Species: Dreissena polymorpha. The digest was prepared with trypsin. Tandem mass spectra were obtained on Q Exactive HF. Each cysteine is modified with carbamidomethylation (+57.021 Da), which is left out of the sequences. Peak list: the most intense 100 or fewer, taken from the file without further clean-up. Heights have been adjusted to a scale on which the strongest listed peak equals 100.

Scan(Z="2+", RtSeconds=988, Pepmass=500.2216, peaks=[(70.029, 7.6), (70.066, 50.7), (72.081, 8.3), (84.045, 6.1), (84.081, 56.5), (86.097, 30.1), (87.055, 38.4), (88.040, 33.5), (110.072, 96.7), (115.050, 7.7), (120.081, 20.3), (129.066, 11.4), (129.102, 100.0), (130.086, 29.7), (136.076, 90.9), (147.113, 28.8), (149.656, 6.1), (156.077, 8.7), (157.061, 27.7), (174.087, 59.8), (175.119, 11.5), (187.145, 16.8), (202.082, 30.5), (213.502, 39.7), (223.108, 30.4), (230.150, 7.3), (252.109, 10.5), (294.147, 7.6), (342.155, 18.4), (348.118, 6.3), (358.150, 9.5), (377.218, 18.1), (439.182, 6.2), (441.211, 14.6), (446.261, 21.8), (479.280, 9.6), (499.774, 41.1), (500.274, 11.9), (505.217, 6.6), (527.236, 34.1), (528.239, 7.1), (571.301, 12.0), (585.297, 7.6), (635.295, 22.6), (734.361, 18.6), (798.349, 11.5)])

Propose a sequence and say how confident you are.
#1 NSYGHFM[Oxidation]K (confident, 99%)

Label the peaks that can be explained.
Imm-K-17	84.081
a1	87.055
Imm-H	110.072
Imm-F	120.081
y1-18	129.102
y1-17	130.086
Imm-Y	136.076
y1	147.113
a2	174.087
b2	202.082
y2-64	230.150
y2	294.147
internal-GHF	342.155
b3-17	348.118
internal-YGH	358.150
y3-64	377.218
y3	441.211
internal-YGHF	505.217
y5-64	571.301
y5	635.295
y6-64	734.361

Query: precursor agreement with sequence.
m/z (calc) = 500.2213; error = +0.6 ppm.

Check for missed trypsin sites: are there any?
None present.

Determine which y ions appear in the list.
y1, y2, y3 and y5.

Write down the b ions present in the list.
b2.